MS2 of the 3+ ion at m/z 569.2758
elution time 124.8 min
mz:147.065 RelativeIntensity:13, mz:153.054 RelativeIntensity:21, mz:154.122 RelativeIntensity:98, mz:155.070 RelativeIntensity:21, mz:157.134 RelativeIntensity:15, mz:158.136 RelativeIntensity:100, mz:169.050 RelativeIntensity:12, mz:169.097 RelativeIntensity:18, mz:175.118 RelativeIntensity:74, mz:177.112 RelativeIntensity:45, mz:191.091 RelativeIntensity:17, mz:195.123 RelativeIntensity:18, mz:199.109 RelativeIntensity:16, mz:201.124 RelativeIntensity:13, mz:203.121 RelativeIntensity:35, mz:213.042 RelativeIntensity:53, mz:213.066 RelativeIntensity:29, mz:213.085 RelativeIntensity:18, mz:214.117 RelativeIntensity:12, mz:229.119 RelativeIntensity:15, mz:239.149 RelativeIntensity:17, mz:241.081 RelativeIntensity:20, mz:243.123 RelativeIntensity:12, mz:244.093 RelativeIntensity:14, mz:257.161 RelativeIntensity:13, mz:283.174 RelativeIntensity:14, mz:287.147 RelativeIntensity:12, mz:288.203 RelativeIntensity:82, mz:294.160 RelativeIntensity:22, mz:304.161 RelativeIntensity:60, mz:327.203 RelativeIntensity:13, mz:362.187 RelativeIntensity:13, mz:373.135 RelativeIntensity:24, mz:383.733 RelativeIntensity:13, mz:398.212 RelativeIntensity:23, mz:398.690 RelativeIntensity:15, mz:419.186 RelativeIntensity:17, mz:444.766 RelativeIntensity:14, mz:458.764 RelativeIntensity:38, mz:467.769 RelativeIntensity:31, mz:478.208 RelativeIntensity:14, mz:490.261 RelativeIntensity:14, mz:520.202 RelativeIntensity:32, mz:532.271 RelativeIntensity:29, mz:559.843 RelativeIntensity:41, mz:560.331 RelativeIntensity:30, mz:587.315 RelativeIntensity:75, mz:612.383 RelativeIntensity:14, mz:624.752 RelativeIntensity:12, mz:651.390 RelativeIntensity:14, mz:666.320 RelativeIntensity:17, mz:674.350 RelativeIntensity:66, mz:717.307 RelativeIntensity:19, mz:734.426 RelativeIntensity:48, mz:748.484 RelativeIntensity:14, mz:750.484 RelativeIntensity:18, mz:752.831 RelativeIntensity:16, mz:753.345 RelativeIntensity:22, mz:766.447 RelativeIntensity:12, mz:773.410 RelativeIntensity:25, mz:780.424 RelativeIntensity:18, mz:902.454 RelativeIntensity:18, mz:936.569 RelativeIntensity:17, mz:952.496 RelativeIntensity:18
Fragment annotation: 175.12 = y1, 288.20 = y2, 490.26 = y4, 587.32 = y5, 294.16 = y5(2+), 674.35 = y6, 773.41 = y7, 902.45 = y8, 373.14 = b3, 520.20 = b4, 241.08 = b2-H2O, 214.12 = internal GGV
Candidate: (ac)-SENFAGGVEVSPSDLR 99%
PTMs: acetylation on the N-terminus
Calculated mass: 1704.7955 Da
Precursor error: +5.9 ppm
Intensity explained: 27%
Bonds covered: 9 of 15
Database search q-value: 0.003
Source protein: Uncharacterized protein (CHLRE_03g196900v5, A8IWT7)
Protein positions: 2-17
Neutral mass: 1704.806 Da
Order not shown by the fragments: S1-N3, A5-V8, S13-D14

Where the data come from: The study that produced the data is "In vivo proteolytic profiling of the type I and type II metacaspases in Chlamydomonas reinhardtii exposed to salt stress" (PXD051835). The sample comes from Chlamydomonas reinhardtii. Recorded for this sample: material: cells; extract: N-terminal peptides enriched by strong cation exchange; mix: wild type (light label) and metacaspase mutant (heavy label). enzyme=trypsin. Data were collected with HCD fragmentation on Q Exactive HF.